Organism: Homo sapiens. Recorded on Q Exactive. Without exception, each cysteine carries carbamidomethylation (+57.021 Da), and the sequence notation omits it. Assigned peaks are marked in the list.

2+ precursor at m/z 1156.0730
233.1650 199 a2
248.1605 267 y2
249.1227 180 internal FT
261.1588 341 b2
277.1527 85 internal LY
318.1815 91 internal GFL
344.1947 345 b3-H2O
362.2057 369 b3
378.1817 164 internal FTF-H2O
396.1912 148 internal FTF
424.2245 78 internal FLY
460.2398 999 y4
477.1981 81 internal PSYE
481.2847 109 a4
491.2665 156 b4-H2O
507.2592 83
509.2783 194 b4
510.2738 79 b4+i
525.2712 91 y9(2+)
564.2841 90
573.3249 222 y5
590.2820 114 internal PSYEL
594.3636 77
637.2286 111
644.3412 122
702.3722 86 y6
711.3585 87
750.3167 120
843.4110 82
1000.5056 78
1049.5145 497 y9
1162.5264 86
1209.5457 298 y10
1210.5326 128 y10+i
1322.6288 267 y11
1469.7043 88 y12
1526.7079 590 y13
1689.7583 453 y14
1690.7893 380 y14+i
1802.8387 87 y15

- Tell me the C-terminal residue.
  Lysine, K.

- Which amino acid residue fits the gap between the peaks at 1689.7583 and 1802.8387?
  The step is 113.0804; leucine or isoleucine (L/I) has residue mass 113.0841 and matches it.

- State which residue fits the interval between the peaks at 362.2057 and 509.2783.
  The gap equals 147.0726 and corresponds to phenylalanine (F), which has a residue mass of 147.0684.

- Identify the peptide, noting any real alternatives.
  1. IFTFLYGFLCPSYELPDTK - 0.99